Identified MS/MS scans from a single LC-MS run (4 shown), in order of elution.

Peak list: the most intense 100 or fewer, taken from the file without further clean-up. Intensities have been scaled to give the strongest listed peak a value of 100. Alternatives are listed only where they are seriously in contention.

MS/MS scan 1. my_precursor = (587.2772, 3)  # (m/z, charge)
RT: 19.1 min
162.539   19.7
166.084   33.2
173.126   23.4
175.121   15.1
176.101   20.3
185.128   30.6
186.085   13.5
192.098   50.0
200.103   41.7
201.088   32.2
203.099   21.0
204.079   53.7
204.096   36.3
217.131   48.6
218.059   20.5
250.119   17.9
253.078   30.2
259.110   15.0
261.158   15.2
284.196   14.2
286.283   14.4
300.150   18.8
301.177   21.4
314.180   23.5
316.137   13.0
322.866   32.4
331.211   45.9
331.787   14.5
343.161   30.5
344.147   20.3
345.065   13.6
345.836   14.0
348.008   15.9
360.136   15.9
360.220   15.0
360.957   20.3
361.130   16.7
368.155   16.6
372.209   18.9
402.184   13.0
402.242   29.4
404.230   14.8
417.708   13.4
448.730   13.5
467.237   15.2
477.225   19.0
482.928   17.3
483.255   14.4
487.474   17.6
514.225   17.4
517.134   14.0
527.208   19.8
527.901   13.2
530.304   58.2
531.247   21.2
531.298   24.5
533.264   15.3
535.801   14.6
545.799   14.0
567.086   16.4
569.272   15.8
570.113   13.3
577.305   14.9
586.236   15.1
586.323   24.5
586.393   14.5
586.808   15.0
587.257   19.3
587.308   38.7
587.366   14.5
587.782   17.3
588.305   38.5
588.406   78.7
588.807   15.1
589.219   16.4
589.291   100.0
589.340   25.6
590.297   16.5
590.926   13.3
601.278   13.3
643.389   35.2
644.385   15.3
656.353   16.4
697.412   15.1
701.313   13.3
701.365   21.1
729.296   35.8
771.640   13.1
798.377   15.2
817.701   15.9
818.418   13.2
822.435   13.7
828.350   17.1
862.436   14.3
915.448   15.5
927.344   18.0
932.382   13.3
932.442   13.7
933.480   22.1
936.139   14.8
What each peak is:
175.12 → y1
331.21 → y3
402.24 → y4
530.30 → y5
643.39 → y6
200.10 → b3
360.14 → b4
729.30 → b8
828.35 → b9
314.18 → y3-NH3
915.45 → y8-NH3
Potential peptides:
1. AAGC[Carbamidomethyl]PSGQVC[Carbamidomethyl]EIQAGVR, 99%

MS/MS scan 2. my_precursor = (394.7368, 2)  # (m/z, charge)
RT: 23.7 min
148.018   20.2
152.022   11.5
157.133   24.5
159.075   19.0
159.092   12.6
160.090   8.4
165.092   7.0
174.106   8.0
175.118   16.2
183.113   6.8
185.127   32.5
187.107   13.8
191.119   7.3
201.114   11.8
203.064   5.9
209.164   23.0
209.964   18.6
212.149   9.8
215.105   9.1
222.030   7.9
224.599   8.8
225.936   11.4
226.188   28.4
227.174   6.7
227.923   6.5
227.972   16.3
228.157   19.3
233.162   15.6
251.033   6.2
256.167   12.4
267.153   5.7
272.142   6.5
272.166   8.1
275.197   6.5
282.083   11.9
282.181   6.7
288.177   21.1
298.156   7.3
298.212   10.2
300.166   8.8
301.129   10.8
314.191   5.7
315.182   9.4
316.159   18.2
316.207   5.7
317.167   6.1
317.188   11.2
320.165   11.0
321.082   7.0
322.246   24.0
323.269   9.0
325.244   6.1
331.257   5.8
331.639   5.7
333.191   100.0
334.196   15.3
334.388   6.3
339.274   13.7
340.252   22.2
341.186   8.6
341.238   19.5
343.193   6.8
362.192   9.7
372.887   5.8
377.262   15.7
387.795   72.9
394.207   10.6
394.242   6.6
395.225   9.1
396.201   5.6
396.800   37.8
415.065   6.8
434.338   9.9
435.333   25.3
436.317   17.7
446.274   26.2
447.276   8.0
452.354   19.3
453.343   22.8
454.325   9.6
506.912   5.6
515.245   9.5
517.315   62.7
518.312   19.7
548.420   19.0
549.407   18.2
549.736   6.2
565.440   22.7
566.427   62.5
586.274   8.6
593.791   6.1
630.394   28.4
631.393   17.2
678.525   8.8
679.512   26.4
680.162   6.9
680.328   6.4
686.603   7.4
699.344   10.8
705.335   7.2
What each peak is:
333.19 → y2
446.27 → y3
517.32 → y4
630.39 → y5
159.08 → b2
272.17 → b3
343.19 → b4
315.18 → y2-H2O
316.16 → y2-NH3
159.09 → immonium W
334.20 → y2 iso1
447.28 → y3 iso1
631.39 → y5 iso1
Potential peptides:
1. SAIALWK, 90%

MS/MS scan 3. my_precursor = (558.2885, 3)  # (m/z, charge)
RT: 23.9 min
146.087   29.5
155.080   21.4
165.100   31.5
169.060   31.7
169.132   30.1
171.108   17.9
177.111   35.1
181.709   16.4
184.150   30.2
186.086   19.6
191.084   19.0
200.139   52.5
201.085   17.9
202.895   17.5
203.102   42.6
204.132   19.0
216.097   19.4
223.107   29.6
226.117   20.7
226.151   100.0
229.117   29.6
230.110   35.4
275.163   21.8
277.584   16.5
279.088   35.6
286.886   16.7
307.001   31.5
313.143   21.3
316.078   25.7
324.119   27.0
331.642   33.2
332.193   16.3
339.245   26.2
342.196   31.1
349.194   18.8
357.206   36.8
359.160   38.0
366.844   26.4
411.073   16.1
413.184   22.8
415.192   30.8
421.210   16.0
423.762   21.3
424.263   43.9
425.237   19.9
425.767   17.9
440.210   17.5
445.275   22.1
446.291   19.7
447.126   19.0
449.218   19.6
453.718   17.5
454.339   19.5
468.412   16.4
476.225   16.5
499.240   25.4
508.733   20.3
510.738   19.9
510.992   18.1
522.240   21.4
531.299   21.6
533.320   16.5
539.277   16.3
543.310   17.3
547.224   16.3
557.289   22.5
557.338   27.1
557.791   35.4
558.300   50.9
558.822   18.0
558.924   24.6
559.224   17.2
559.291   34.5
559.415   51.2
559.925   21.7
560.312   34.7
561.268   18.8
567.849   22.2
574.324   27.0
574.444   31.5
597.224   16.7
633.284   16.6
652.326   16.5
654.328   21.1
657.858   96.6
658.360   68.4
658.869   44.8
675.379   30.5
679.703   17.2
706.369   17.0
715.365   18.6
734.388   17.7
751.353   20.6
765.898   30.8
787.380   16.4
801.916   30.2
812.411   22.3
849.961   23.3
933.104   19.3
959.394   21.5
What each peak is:
332.19 → y3
445.28 → y4
574.32 → y5
675.38 → y6
657.86 → y11^2
715.37 → y12^2
765.90 → y13^2
359.16 → b4
349.19 → b7^2
812.41 → b8
706.37 → y12-H2O^2
226.12 → b3-H2O
658.36 → y11^2 iso1
Potential peptides:
1. AATDPKLDWTELGQK, 90%

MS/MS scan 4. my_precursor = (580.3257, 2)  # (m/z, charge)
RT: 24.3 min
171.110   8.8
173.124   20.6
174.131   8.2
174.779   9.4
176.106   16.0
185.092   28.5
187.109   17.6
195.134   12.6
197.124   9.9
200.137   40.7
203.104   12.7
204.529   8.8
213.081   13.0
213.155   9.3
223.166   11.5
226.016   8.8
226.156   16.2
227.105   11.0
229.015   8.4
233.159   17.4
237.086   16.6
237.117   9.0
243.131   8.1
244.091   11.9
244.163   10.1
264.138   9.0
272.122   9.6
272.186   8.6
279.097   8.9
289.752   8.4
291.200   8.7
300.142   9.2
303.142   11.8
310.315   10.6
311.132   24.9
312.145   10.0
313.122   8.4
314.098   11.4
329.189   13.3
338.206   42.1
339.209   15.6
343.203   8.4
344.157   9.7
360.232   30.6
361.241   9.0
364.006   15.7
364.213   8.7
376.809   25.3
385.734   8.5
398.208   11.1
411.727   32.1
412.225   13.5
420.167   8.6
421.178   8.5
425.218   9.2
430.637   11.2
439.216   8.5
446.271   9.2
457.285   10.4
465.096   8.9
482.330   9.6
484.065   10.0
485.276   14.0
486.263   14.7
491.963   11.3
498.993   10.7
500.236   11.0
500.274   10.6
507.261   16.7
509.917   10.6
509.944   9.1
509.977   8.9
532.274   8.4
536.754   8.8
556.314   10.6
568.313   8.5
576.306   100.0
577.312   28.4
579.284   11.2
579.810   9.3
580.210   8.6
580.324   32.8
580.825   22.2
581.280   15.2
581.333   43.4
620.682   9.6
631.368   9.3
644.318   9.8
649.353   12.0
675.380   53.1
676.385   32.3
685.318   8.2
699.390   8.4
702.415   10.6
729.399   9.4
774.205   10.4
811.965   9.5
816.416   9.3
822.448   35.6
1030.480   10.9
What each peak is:
360.23 → y3
576.31 → y5
675.38 → y6
822.45 → y7
411.73 → y7^2
338.21 → b3
485.28 → b4
343.20 → y3-NH3
329.19 → y6-H2O^2
580.32 → precursor^2
339.21 → b3 iso1
412.23 → y7^2 iso1
577.31 → y5 iso1
580.83 → precursor^2 iso1
676.39 → y6 iso1
Potential peptides:
1. [Gln->pyro-Glu]-QLIFVTDKGR, 90%

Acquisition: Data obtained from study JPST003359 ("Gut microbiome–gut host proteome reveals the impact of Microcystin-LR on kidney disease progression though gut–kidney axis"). Proteolysis was carried out with trypsin.